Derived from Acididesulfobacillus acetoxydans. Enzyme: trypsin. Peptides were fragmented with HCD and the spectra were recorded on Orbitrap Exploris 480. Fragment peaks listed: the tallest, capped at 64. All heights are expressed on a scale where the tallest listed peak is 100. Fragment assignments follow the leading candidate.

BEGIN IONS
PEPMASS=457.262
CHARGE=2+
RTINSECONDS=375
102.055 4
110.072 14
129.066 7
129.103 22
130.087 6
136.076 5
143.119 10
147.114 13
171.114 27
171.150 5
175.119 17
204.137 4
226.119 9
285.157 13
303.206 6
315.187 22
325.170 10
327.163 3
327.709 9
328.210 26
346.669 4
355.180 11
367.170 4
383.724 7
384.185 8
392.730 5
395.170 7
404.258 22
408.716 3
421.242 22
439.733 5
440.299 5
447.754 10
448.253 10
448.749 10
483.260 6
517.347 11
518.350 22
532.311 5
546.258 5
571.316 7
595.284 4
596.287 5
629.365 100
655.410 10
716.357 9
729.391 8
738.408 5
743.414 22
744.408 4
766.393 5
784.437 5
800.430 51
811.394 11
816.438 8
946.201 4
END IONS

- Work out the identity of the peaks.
  y1 = 147.114, y3 = 303.206, y5 = 532.311, y6 = 629.365, y6^2 = 315.187, y7 = 743.414, y8 = 800.430, b2 = 171.114, b3 = 285.157, y1-18 = 129.103, y1-17 = 130.087, a2 = 143.119, prec-18^2 = 448.253, prec-17^2 = 448.749, internal PQ = 226.119, internal PQTGV = 483.260

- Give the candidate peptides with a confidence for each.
  1) LGNPQTGVK [confident, 99%]

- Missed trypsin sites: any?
  Missed cleavages: none.

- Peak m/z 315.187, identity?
  mz=315.187; ion=y6^2; description=the last 6 residues (PQTGVK), charge 2+